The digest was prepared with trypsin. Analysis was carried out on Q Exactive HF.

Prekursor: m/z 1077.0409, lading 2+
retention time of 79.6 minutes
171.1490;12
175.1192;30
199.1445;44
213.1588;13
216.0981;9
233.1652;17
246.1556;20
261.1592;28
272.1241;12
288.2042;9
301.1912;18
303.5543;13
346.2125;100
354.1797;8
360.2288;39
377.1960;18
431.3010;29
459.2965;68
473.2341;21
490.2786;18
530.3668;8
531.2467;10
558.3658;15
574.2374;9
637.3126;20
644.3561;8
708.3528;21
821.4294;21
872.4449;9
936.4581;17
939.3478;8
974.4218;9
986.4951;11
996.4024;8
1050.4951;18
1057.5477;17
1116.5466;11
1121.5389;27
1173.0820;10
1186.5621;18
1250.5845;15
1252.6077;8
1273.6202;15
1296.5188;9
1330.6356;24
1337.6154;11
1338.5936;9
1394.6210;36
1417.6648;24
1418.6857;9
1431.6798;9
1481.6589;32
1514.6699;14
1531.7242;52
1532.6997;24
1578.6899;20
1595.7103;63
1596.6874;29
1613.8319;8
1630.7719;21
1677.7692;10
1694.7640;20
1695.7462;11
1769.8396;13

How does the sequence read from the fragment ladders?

Precursor: m/z 1077.0409; charge: 2+; neutral mass: 2152.067 Da.

y series, read from the C-terminus, beginning at water plus a proton (19.018):
y1 175.1192: +156.1014 = R
y2 246.1556: +71.0364 = A
y3 377.1960: +131.0404 = M
y4 490.2786: +113.0826 = L/I
y5 637.3126: +147.0340 = M(+15.99)
y6 708.3528: +71.0402 = A
y7 821.4294: +113.0766 = L/I
y8 936.4581: +115.0287 = D
y9 1050.4951: +114.0370 = N
y10 1121.5389: +71.0438 = A
y11 1250.5845: +129.0456 = E
y12 1337.6154: +87.0309 = S
y13 1394.6210: +57.0056 = G
y14 1481.6589: +87.0379 = S
y15 1595.7103: +114.0514 = N
y16 1694.7640: +99.0537 = V
What is left from the last y ion to MH+: 458.31 = a gap of unknown composition

The b ions, taken from the N-terminus, build up from a proton (1.007):
b2 199.1445: +198.1372 = a gap consistent with V + V
b3 346.2125: +147.0680 = F
b4 459.2965: +113.0840 = L/I
b5 558.3658: +99.0693 = V

These steps get as far as (198.1372 Da)FLVNSGSEANDLAM(+15.99)LMAR, leaving the gaps open. Read L as L or I.

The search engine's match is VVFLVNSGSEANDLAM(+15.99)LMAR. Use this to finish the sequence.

- VV: calculated 198.137, observed 198.1372
Its calculated mass is 2152.066 Da, and the precursor gives 2152.067.

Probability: 0.99
Fragment ions: 171.1490 [a2], 175.1192 [y1], 199.1445 [b2], 213.1588 [internal LV], 233.1652 [internal FL-CO], 246.1556 [y2], 261.1592 [internal FL], 346.2125 [b3], 360.2288 [internal VFL], 377.1960 [y3], 431.3010 [a4], 459.2965 [b4], 490.2786 [y4], 530.3668 [a5], 558.3658 [b5], 637.3126 [y5], 644.3561 [y6-CH4SO], 708.3528 [y6], 821.4294 [y7], 936.4581 [y8], 1050.4951 [y9], 1057.5477 [y10-CH4SO], 1121.5389 [y10], 1250.5845 [y11], 1273.6202 [y12-CH4SO], 1330.6356 [y13-CH4SO], 1337.6154 [y12], 1394.6210 [y13], 1417.6648 [y14-CH4SO], 1481.6589 [y14], 1578.6899 [y15-NH3], 1595.7103 [y15], 1630.7719 [y16-CH4SO], 1677.7692 [y16-NH3], 1694.7640 [y16]